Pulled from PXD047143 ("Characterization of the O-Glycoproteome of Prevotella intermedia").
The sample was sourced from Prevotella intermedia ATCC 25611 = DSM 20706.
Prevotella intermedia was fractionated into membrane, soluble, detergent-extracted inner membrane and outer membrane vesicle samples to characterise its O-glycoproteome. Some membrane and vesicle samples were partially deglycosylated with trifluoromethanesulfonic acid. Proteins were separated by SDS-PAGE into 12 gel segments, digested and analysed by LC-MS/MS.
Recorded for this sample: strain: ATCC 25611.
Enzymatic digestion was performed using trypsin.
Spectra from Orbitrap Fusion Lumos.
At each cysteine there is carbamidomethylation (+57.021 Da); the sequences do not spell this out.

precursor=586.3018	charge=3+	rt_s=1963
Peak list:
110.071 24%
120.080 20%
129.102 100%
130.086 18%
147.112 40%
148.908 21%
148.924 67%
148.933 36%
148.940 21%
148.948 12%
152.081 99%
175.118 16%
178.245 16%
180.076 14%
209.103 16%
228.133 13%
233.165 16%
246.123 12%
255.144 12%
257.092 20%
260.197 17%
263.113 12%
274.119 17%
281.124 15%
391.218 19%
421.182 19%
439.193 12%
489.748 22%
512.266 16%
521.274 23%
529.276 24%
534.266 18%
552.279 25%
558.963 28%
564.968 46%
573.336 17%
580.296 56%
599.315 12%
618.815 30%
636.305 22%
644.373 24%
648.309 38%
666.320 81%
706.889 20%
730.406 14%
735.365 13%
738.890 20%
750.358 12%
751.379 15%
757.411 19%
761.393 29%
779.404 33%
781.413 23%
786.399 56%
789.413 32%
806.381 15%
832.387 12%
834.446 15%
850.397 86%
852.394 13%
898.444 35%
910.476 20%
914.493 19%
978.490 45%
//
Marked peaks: 147.112 y1 | 260.197 y2 | 521.274 y4 | 636.305 y5 | 735.365 y6 | 850.397 y7 | 978.490 y8 | 489.748 y8 2+ | 738.890 y13 2+ | 789.413 y14 2+ | 180.076 b1 | 281.124 b2 | 439.193 b4 | 552.279 b5 | 666.320 b6 | 779.404 b7 | 618.815 b11 2+ | 129.102 y1-H2O | 130.086 y1-NH3 | 786.399 y7-CH4SO | 832.387 y7-H2O | 914.493 y8-CH4SO | 706.889 y13-CH4SO 2+ | 757.411 y14-CH4SO 2+ | 263.113 b2-H2O | 421.182 b4-H2O | 534.266 b5-H2O | 648.309 b6-H2O | 761.393 b7-H2O | 152.081 a1 | 564.968 p-CH4SO 3+ | 580.296 p-H2O 3+ | 228.133 internal LN | 110.071 immonium H
Best hit: (ac)-HTGTLNIKDVDM(ox)NIK
Est. probability: 0.85
Monoisotopic mass: 1755.8825 Da; Bonds covered: 12 of 14; Residues the ladder does not order: G3-T4, M12-N13